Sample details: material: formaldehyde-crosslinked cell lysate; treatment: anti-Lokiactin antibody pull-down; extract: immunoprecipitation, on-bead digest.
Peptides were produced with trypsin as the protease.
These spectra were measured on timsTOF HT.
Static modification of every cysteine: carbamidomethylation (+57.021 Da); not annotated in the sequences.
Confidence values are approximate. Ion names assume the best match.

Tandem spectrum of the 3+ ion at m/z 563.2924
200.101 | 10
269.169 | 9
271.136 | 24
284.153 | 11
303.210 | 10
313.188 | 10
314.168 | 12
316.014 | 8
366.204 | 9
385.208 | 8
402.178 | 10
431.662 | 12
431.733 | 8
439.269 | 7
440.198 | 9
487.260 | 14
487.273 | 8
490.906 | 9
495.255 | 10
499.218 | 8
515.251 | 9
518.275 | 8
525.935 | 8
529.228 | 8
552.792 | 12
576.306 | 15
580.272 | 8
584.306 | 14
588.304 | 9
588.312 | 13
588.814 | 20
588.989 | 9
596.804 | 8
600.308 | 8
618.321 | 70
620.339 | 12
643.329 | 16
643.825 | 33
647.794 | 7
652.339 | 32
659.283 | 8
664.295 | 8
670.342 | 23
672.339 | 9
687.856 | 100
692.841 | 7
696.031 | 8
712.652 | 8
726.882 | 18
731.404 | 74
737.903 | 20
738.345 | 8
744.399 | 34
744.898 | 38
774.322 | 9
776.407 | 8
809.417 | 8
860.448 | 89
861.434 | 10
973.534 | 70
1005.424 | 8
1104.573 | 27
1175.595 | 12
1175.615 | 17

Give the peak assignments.
303.210 (y2), 313.188 (internal-LAQ), 314.168 (b3), 366.204 (y6^2), 385.208 (b4), 487.260 (internal-MIEL), 487.273 (y8^2), 495.255 (b5-H2O), 552.792 (y9^2), 584.306 (b6), 588.312 (y10^2), 600.308 (y5-H2O), 618.321 (y5), 643.329 (y11-H2O^2), 643.825 (y11-NH3^2), 652.339 (y11^2), 687.856 (y12^2), 731.404 (y6), 744.399 (y13^2), 744.898 (y13^2+i), 860.448 (y7), 973.534 (y8), 1104.573 (y9), 1175.615 (y10)

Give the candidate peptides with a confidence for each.
AELAQAMIELGEERK, probability 0.99

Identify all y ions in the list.
y2, y5, y6, y7, y8, y9, y10, y11, y12 and y13.